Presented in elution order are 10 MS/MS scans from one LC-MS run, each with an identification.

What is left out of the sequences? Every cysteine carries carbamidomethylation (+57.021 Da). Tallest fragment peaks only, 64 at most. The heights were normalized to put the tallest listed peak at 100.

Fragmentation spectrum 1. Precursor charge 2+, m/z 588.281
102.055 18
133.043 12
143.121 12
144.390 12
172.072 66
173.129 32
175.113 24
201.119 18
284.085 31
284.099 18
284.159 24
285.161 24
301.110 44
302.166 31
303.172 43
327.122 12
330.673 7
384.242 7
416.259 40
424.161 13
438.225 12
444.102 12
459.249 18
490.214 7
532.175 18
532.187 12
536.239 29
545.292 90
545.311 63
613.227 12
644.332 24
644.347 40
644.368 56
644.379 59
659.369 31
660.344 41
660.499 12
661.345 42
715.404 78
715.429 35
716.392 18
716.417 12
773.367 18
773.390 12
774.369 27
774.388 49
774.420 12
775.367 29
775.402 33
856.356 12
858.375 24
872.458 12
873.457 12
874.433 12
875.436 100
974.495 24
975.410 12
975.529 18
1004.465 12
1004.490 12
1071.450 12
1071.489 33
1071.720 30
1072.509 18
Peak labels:
- 175.113: y1 +R
- 303.172: y2 +Q
- 416.259: y3 +L
- 545.311: y4 +E
- 644.368: y5 +V
- 715.404: y6 +A
- 875.436: y7 +C
- 438.225: y7^2
- 1004.490: y8 +E
- 172.072: b2 +NG
- 301.110: b3 +E
- 532.187: b5 +CA
- 285.161: y2-18
- 858.375: y7-17
- 284.085: b3-17
- 444.102: b4-17
- 613.227: b6-18
- 856.356: b8-17
- 102.055: imm(E)
- 133.043: imm(C(cam))
- 716.417: y6 M+1
Match: NGECAVELQR [99%]
Elemental formula: C46H78N16O18S; Calculated monoisotopic mass: 1174.5401 Da; Bonds covered: 8 of 9; Observed mass: 1174.547 Da

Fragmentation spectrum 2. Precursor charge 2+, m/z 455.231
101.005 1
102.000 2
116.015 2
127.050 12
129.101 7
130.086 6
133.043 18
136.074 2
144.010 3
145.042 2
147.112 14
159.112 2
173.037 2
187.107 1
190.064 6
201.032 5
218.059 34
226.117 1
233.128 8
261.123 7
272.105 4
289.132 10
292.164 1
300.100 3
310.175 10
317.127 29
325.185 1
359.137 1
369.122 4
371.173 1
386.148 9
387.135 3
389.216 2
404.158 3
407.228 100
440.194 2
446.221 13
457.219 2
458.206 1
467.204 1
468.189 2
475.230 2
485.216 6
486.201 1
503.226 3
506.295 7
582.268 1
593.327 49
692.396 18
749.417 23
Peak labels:
- 147.112: y1 +K
- 310.175: y2 +Y
- 407.228: y3 +P
- 506.295: y4 +V
- 593.327: y5 +S
- 692.396: y6 +V
- 749.417: y7 +G
- 218.059: b2 +CG
- 317.127: b3 +V
- 404.158: b4 +S
- 503.226: b5 +V
- 129.101: y1-18
- 130.086: y1-17
- 292.164: y2-18
- 389.216: y3-18
- 386.148: b4-18
- 485.216: b5-18
- 582.268: b6-18
- 133.043: a1
- 190.064: a2
- 289.132: a3
- 475.230: a5
- 446.221: prec-18^2
- 159.112: int(VS-28)
- 187.107: int(VS)
- 233.128: int(PY-28)
- 261.123: int(PY)
- 136.074: imm(Y)
Match: CGVSVPYK [99%]
Elemental formula: C40H64N10O12S; Calculated monoisotopic mass: 908.4426 Da; Bonds covered: 7 of 7; Observed mass: 908.447 Da

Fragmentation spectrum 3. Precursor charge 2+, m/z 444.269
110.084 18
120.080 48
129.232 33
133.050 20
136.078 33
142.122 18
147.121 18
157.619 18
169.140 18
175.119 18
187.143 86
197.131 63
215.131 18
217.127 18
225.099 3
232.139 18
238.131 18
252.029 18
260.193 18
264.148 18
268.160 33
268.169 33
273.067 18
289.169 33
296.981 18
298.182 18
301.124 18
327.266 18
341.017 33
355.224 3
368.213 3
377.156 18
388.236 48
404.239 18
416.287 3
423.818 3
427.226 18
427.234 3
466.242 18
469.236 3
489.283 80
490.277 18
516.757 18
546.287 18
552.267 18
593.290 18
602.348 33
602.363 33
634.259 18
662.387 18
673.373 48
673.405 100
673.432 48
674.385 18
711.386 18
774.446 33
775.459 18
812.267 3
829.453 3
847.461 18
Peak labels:
- 175.119: y1 +R
- 232.139: y2 +G
- 289.169: y3 +G
- 388.236: y4 +V
- 489.283: y5 +T
- 602.363: y6 +I
- 673.405: y7 +A
- 774.446: y8 +T
- 215.131: b2 +LT
- 197.131: b2-18
- 268.169: b3-18
- 187.143: a2
- 775.459: y8 M+1
Match: LTAITVGGR [99%]
Elemental formula: C38H70N12O12; Calculated monoisotopic mass: 886.5236 Da; Bonds covered: 8 of 8; Observed mass: 886.523 Da

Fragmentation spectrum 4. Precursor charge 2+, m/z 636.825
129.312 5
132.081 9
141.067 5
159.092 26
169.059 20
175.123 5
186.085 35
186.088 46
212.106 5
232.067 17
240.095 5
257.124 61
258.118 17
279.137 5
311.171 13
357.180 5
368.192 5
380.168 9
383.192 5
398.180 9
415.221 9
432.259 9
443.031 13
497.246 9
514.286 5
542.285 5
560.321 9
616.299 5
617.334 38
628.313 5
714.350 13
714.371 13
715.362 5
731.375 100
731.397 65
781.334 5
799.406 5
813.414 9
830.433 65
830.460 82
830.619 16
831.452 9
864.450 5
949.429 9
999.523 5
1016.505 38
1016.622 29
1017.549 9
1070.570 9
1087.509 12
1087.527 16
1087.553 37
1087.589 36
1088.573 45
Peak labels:
- 175.123: y1 +R
- 432.259: y4 +SIG
- 560.321: y5 +Q
- 617.334: y6 +G
- 731.375: y7 +N
- 830.460: y8 +V
- 1016.505: y9 +W
- 1087.553: y10 +A
- 186.088: b2 +GQ
- 257.124: b3 +A
- 542.285: b5 +WV
- 415.221: y4-17
- 714.350: y7-17
- 357.180: y7-18^2
- 813.414: y8-17
- 999.523: y9-17
- 1070.570: y10-17
- 169.059: b2-17
- 240.095: b3-17
- 514.286: a5
- 628.313: prec-17^2
- 159.092: imm(W)
- 715.362: y7-17 M+1
- 831.452: y8 M+1
- 1088.573: y10 M+1
Match: GQAWVNGQSIGR [99%]
Elemental formula: C54H85N19O17; Calculated monoisotopic mass: 1271.6371 Da; Bonds covered: 8 of 11; Observed mass: 1271.635 Da

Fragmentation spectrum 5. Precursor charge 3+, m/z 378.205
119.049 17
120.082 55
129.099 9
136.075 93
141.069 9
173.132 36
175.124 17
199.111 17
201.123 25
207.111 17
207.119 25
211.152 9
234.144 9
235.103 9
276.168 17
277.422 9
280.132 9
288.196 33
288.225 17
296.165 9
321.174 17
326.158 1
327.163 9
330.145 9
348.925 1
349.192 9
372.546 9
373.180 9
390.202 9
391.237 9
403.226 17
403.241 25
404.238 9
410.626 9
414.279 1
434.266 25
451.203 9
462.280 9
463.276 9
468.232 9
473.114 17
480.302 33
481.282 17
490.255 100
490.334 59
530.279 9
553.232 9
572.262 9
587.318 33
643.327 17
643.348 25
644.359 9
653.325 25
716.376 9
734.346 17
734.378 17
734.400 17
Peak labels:
- 175.124: y1 +R
- 288.196: y2 +L
- 403.226: y3 +D
- 490.255: y4 +S
- 653.325: y5 +Y
- 327.163: y5^2
- 211.152: b2 +LP
- 643.348: b6
- 391.237: b4-18
- 462.280: b5-18
- 296.165: int(PPT)
- 136.075: imm(Y)
- 644.359: b6 M+1
Match: LPPTAYSDLR [99%]
Elemental formula: C51H81N13O16; Calculated monoisotopic mass: 1131.5924 Da; Bonds covered: 6 of 9; Observed mass: 1131.593 Da

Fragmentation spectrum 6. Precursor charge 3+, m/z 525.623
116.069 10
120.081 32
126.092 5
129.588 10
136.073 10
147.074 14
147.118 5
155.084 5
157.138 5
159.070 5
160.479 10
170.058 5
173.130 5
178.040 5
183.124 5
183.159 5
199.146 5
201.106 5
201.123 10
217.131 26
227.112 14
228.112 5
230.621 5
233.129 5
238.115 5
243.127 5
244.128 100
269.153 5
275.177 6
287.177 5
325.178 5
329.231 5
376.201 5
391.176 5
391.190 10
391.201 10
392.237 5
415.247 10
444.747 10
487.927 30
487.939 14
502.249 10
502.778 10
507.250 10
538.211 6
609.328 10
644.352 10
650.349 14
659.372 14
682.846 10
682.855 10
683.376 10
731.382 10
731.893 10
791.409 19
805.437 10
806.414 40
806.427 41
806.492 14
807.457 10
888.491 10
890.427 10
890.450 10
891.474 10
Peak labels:
- 287.177: y5^2
- 890.427: y8 +SDD
- 502.249: y9^2 +L
- 609.328: y11^2 +TL
- 682.855: y12^2 +F
- 731.382: y13^2 +P
- 487.927: y13^3
- 120.081: imm(F)
- 731.893: y13^2 M+1
Match: LPFTLLSDDGNKVR [90%]
Elemental formula: C70H115N19O22; Calculated monoisotopic mass: 1573.8464 Da; Bonds covered: 6 of 13; Observed mass: 1573.847 Da

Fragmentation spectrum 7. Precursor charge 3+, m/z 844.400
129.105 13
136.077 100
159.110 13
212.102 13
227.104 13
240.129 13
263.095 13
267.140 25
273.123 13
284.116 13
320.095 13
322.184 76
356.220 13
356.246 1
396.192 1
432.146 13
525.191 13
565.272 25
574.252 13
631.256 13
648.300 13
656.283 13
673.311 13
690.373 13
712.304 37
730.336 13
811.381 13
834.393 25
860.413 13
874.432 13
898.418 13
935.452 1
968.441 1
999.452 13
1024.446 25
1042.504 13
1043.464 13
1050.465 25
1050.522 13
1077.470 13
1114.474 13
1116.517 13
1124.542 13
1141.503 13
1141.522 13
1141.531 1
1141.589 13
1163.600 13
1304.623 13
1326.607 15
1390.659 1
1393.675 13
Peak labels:
- 322.184: y2 +FR
- 565.272: y5 +GAD
- 712.304: y6 +M[Oxidation]
- 811.381: y7 +V
- 898.418: y8 +S
- 999.452: y9 +T
- 1114.474: y10 +D
- 1390.659: y12 +YL
- 673.311: b7
- 1042.504: b12
- 1141.531: b13 +V
- 1304.623: b14 +Y
- 648.300: y6-64
- 935.452: y9-64
- 656.283: b7-17
- 968.441: b11-17
- 1024.446: b12-18
- 1124.542: b13-17
- 129.105: a2
- 212.102: int(NP)
- 273.123: int(TGGG)
- 136.077: imm(Y)
Match: VGSISDNPTGGGVYLDTSVM[Oxidation]GADFR [90%]
Elemental formula: C107H167N29O40S; Calculated monoisotopic mass: 2530.1646 Da; Bonds covered: 11 of 24; Observed mass: 2530.178 Da

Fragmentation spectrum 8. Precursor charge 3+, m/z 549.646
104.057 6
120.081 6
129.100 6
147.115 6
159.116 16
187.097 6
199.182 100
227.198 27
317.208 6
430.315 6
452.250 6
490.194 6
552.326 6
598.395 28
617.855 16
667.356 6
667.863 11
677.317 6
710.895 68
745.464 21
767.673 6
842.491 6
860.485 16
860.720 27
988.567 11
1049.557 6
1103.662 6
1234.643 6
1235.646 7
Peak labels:
- 147.115: y1 +K
- 317.208: y3 +GL
- 159.116: y3^2
- 430.315: y4 +L
- 598.395: y6 +PA
- 745.464: y7 +F
- 860.485: y8 +D
- 988.567: y9 +K
- 552.326: y10^2 +D
- 1234.643: y11 +M
- 667.356: y12^2 +V
- 710.895: y13^2 +S
- 1049.557: b9
- 129.100: y1-18
- 842.491: y8-18
- 199.182: a2
- 490.194: int(MDKD)
- 120.081: imm(F)
- 1235.646: y11 M+1
Match: LLSVMDKDFPALGLK [99%]
Elemental formula: C76H127N17O21S; Calculated monoisotopic mass: 1645.9113 Da; Bonds covered: 11 of 14; Observed mass: 1645.916 Da

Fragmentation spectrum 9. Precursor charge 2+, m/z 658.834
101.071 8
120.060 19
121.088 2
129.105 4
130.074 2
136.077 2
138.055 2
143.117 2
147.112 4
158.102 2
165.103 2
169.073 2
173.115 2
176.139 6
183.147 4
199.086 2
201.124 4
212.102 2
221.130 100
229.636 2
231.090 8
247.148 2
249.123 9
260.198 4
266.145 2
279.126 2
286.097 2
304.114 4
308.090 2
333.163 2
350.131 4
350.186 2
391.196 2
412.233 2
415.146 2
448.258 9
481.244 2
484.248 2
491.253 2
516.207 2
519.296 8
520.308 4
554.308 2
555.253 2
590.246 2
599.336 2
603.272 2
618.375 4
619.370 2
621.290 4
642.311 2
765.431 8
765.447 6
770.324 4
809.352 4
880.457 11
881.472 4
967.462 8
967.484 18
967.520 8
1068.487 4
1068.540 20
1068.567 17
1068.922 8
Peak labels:
- 147.112: y1 +K
- 260.198: y2 +I
- 448.258: y4 +GM
- 519.296: y5 +A
- 765.431: y7 +FV
- 880.457: y8 +D
- 967.484: y9 +S
- 484.248: y9^2
- 1068.540: y10 +T
- 249.123: b2 +TF
- 129.105: y1-18
- 221.130: a2
- 247.148: int(FV)
- 304.114: int(TSD)
- 350.131: int(SDF)
- 520.308: y5 M+1
- 881.472: y8 M+1
Match: TFTSDFVAGMIK [99%]
Elemental formula: C60H93N13O18S; Calculated monoisotopic mass: 1315.6482 Da; Bonds covered: 8 of 11; Observed mass: 1315.653 Da

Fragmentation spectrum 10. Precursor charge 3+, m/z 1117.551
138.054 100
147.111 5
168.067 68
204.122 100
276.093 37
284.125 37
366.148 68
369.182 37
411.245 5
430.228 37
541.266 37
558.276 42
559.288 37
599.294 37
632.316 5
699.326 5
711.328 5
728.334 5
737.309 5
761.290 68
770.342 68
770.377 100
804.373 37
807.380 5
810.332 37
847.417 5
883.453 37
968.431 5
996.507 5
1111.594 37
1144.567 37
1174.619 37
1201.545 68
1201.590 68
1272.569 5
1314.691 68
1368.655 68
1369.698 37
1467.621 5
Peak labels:
- 147.111: y1 +K
- 430.228: y4 +GPE
- 558.276: y5 +Q
- 770.377: y7 +PD
- 883.453: y8 +L
- 996.507: y9 +L
- 1111.594: y10 +D
- 1368.655: y12 +PC
- 1144.567: b10
- 1201.545: b11 +G
- 1314.691: b12 +I
- 541.266: y5-17
- 699.326: b13-18^2
- 284.125: int(GPE)
- 599.294: int(PCDLL)
- 761.290: int(PWTCTD)
Match: KAPWTCTDIAGITSGVVPQPCDLLPDQGPEK [90%]
Elemental formula: C146H232N38O48S2; Calculated monoisotopic mass: 3349.6323 Da; Bonds covered: 11 of 30; Observed mass: 3349.631 Da

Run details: The sample analysed here came from Vitis vinifera. Recorded for this sample: material: leaf apoplastic fluid; extract: apoplastic proteins, methanol/ammonium acetate precipitated, in-gel trypsin digest. Protein digestion was performed with trypsin. Analysis was carried out on TripleTOF 6600.